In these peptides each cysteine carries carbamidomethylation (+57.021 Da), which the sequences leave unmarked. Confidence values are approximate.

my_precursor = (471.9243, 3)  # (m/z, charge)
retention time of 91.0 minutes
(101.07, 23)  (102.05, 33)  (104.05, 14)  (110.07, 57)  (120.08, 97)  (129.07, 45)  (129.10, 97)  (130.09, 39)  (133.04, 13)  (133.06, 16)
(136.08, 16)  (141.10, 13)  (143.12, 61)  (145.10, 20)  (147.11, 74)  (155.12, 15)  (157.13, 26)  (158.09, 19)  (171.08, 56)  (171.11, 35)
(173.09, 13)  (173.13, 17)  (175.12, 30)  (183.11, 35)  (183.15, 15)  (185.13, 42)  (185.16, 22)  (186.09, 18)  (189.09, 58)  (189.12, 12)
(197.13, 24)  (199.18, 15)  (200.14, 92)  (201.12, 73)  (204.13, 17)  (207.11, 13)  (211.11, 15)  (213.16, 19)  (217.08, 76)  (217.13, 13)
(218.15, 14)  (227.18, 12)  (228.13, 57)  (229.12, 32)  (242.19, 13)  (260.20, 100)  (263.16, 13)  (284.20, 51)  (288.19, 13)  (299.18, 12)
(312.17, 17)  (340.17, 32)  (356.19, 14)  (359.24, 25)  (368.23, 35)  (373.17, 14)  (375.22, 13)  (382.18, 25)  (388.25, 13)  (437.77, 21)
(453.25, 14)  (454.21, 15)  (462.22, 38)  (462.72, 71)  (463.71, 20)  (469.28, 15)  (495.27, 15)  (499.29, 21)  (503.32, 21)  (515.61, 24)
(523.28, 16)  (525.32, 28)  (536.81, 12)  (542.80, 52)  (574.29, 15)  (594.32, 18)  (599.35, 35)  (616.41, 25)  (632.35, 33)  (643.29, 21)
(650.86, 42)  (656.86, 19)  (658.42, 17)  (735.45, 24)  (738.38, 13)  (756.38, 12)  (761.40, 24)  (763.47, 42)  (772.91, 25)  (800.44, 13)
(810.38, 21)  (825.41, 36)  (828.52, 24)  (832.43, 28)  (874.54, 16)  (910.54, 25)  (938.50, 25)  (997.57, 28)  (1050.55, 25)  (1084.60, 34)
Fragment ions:
| m/z | ion |
|---|---|
| 120.08 | imm F |
| 129.10 | y1-H2O |
| 130.09 | y1-NH3 |
| 147.11 | y1 |
| 189.09 | a2 |
| 217.08 | b2 |
| 242.19 | y2-H2O |
| 260.20 | y2 |
| 375.22 | y3 |
| 499.29 | y8++ |
| 503.32 | y4 |
| 542.80 | y9++ |
| 599.35 | y10++ |
| 616.41 | y5 |
| 656.86 | y11++ |
| 763.47 | y6 |
| 910.54 | y7 |
| 997.57 | y8 |
| 1084.60 | y9 |
Possible sequences:
* TDLSSFFLKDLK (firm)
Modifications: none; Molecular formula: C66H104N14O20; Calculated monoisotopic mass: 1412.7551 Da; Backbone bonds with an ion: 11 of 11; Source protein: Thiol peroxidase (tpx, A0A412XU27); Protein positions: 32-43; Species: Bacteroides intestinalis
Likely interfering peptide: LGANLLAECLALR (3+, m/z 471.93): b2 171.11, y1 175.12, b4 356.19, y3 359.24, b5 469.28, y5 632.35, y6 761.40, y7 832.43

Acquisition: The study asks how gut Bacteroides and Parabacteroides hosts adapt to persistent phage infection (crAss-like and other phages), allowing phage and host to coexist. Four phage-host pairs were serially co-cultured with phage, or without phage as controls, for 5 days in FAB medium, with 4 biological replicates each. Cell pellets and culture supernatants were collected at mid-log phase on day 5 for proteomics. Digest: trypsin. Instrument: Orbitrap Exploris 480, HCD.